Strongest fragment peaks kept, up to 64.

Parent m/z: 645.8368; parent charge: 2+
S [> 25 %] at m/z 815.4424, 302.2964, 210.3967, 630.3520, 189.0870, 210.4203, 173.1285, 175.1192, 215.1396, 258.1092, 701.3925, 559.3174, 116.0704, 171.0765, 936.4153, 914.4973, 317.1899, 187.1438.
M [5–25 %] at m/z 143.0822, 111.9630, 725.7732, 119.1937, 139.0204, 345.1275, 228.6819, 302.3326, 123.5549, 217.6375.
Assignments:
mz,ion
175.1192,y1 +R
317.1899,y3 +AA
559.3174,y5 +LE
630.3520,y6 +A
701.3925,y7 +A
815.4424,y8 +N
914.4973,y9 +V
189.0870,b2 +ST
171.0765,b2-H2O
258.1092,b3-H2O
143.0822,int AA
Top hit: STSTVNAALEAAR (0.99)
Molecular formula: C52H91N17O21; Calculated monoisotopic mass: 1289.6575 Da; Intensity explained: 47%

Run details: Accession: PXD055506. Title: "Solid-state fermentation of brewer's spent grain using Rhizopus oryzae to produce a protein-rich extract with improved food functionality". Organisms in this study: Hordeum vulgare and Rhizopus arrhizus. Brewer's spent grain, a brewing side stream, was fermented in solid state with the edible fungus Rhizopus oryzae to make a protein-rich extract for food use. Proteomics characterised the protein composition of raw and fermented spent grain and of protein extracts made from fermented and non-fermented grain, including different fermentation times. Recorded for this sample: treatment: solid-state fermentation with Rhizopus oryzae; material: brewer's spent grain. Proteolysis: trypsin. Fragmentation: HCD; instrument: Q Exactive HF.